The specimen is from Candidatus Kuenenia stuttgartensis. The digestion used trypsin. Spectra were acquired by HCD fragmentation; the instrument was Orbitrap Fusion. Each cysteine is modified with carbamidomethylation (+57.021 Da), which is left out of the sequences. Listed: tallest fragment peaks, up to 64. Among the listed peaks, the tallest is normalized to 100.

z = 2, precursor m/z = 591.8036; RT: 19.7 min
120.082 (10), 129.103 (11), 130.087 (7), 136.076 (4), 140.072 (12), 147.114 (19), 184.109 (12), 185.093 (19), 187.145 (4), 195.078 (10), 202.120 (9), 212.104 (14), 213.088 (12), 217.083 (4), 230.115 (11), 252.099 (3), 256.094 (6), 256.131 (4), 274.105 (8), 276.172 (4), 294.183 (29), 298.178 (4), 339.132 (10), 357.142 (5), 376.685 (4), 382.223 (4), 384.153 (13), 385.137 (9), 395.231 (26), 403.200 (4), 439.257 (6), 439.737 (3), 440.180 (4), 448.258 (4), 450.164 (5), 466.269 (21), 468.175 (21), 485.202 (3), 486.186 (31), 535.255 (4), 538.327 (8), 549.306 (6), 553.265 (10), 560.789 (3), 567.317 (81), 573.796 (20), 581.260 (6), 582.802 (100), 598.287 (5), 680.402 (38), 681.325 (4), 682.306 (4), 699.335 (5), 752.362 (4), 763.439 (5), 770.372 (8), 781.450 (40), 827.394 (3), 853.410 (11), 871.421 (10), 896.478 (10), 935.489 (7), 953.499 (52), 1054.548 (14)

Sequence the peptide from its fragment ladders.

Precursor: m/z 591.8036; charge: 2+; neutral mass: 1181.593 Da.

Take water plus a proton (19.018) as the start and read the y series from the C-terminus:
y1 147.114: +128.096 = K
y2 294.183: +147.069 = F
y3 395.231: +101.048 = T
y4 466.269: +71.038 = A
y5 567.317: +101.048 = T
y6 680.402: +113.085 = L/I
y7 781.450: +101.048 = T
y8 896.478: +115.028 = D
y9 953.499: +57.021 = G
y10 1054.548: +101.049 = T
Step from the last y ion to MH+: 128.05 = Q

Match = QTGDTITATFK, mass (calc.) = 1181.593 Da. The ladders do not distinguish L from I.

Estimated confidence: 0.99
Annotation: 120.082 immonium F, 129.103 y1-H2O, 130.087 y1-NH3, 147.114 y1, 202.120 a2, 212.104 b2-H2O, 213.088 b2-NH3, 217.083 internal DT, 230.115 b2, 256.094 internal TGD-H2O, 274.105 internal TGD, 276.172 y2-H2O, 294.183 y2, 382.223 y7-H2O²⁺, 384.153 b4-H2O, 385.137 b4-NH3, 395.231 y3, 439.737 y8-H2O²⁺, 448.258 y4-H2O, 466.269 y4, 485.202 b5-H2O, 486.186 b5-NH3, 549.306 y5-H2O, 567.317 y5, 582.802 p-H2O²⁺, 598.287 b6-H2O, 680.402 y6, 699.335 b7-H2O, 763.439 y7-H2O, 770.372 b8-H2O, 781.450 y7, 871.421 b9-H2O, 896.478 y8, 935.489 y9-H2O, 953.499 y9, 1054.548 y10